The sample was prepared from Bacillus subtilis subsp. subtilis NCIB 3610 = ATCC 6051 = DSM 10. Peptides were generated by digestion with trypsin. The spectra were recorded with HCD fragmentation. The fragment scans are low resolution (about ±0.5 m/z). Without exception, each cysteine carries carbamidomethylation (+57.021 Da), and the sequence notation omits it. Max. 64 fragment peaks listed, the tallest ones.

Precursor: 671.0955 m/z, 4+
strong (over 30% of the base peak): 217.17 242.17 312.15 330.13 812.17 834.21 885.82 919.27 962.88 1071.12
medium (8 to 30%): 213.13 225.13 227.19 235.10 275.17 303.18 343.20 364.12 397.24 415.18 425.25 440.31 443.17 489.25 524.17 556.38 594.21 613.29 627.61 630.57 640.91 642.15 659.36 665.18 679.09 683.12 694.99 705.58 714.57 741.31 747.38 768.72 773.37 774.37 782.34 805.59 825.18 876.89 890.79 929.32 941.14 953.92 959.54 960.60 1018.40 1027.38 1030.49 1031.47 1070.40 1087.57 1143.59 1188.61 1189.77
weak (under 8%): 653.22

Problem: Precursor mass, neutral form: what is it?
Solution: The calculation (m/z − 1.00728) × 4 returns 2680.353 Da.

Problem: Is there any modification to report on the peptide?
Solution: Modifications to report: none.

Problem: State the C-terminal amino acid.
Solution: Arginine (R).

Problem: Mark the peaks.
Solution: 303.18 is y3 +GAR | 440.31 is y4 +H | 782.34 is y7 +VNE | 929.32 is y8 +F | 1030.49 is y9 +T | 1143.59 is y10 +L | 640.91 is y11²⁺ +H | 705.58 is y12²⁺ +E | 805.59 is y14²⁺ +SL | 834.21 is y15²⁺ +G | 594.21 is y16³⁺ +I | 919.27 is y17²⁺ +G | 613.29 is y17³⁺ | 962.88 is y18²⁺ +S | 1070.40 is y20²⁺ +SE | 217.17 is b2 +ES | 330.13 is b3 +L | 443.17 is b4 +L | 876.89 is b17²⁺ | 312.15 is b3-H2O | 425.25 is b4-H2O | 415.18 is a4 | 1031.47 is y9 13C

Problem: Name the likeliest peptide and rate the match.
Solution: ESLLVSESGIGSLEHLTFVNEHGAR
Estimated confidence: very strong

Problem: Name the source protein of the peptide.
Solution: Indole-3-glycerol phosphate synthase (trpC, P03964), residues 201 to 225.

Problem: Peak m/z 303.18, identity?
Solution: The identity of the m/z 303.18 peak is y3: the last 3 residues (GAR), charge 1+.

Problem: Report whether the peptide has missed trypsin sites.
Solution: None were missed.